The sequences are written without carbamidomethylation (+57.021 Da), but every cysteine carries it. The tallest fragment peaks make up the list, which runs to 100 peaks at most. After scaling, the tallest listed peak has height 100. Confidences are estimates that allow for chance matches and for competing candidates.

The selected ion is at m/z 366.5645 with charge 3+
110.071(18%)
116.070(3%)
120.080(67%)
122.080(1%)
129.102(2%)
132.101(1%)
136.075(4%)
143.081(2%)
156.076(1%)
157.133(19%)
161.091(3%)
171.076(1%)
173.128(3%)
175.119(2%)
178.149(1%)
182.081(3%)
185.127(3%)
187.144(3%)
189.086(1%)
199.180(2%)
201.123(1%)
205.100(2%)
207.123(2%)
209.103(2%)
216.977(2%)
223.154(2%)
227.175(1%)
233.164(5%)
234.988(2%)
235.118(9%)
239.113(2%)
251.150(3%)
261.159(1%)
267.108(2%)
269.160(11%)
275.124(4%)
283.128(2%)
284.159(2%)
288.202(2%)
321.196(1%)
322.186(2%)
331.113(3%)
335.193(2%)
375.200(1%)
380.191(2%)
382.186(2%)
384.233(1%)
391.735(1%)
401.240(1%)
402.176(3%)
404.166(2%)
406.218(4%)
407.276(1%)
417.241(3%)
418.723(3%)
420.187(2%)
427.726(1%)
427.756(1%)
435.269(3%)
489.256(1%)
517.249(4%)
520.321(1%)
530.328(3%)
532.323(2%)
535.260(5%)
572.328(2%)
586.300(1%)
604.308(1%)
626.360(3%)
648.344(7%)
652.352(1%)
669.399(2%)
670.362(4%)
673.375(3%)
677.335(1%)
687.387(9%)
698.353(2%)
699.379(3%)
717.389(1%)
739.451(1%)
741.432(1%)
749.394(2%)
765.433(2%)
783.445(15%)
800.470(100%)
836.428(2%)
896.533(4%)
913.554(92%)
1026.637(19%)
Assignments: y1 +I = 132.10, y2 +R = 288.20, y3 +E = 417.24, y4 +L = 530.33, y6 +NR = 800.47, y7 +L = 913.55, y8 +L = 1026.64, b2 +AL = 185.13, y5-NH3 = 669.40, y6-NH3 = 783.45, y6-H2O^2 = 391.74, y7-NH3 = 896.53, a2 = 157.13, internal LL-CO = 199.18, internal LL = 227.18, internal LNR = 384.23
Proposed peptide: ALLNRLERI
Chance of being right: 99%
PTMs: none | Cleavages seen: 7 of 8 | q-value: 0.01 | Protein match: Aftiphilin (AFTPH, Q6ULP2) | Observed mass: 1096.672 Da
Likely co-fragmented peptide: FPHLLAHTY, 3+, precursor 366.86. Ions: y1 = 182.08, y2 = 283.13, b3 = 382.19, y3 = 420.19, y5 = 604.31, y6 = 717.39

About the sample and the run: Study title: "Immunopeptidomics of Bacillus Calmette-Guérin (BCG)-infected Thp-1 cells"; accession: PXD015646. The sample: organism: Homo sapiens infected with Mycobacterium bovis BCG; strain: THP-1; material: macrophage-like cells (PMA-differentiated); treatment: infection with BCG-GFP; extract: HLA class I-bound peptides (W6/32 immunoprecipitation); fraction: pooled even HPLC fractions. The experiment did not involve protease digestion of the sample. Acquired on Orbitrap Fusion Lumos.